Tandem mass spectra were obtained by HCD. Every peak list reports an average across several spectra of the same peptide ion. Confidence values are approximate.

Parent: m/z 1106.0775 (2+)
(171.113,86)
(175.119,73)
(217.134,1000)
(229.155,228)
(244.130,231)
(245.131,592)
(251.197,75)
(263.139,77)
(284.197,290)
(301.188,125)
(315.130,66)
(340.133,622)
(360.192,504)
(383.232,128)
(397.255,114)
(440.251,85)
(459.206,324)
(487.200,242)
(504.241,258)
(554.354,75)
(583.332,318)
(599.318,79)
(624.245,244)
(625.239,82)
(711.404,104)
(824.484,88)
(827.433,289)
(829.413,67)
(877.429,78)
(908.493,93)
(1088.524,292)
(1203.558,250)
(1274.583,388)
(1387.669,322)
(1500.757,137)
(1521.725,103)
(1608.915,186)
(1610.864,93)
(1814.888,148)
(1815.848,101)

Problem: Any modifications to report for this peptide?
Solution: No, none to report.

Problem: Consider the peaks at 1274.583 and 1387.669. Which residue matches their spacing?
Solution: For a gap of 113.086, the match is leucine or isoleucine (L/I), with residue mass 113.084.

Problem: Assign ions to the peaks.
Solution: 1274.58 is y11 | 1387.67 is y12 | 583.33 is b6 | 1088.52 is y9 | 284.20 is b3 | 1203.56 is y10 | 1814.89 is b17 | 1500.76 is y13 | 397.26 is y3 | 711.40 is b7 | 824.48 is b8 | 171.11 is b2 | 829.41 is y6 | 315.13 is internal GEQ

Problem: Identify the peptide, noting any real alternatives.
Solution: GILLGEQLLADGTTMDWHLK
Assignment confidence: confident

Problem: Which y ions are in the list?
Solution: y3, y6, y9, y10, y11, y12 and y13.

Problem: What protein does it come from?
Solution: Protein nucleotidyltransferase SelO (selO, P77649), residues 88 to 107.

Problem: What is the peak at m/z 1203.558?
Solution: m/z: 1203.558 | Ion: y10 | Description: the last 10 residues (DGTTMDWHLK), charge 1+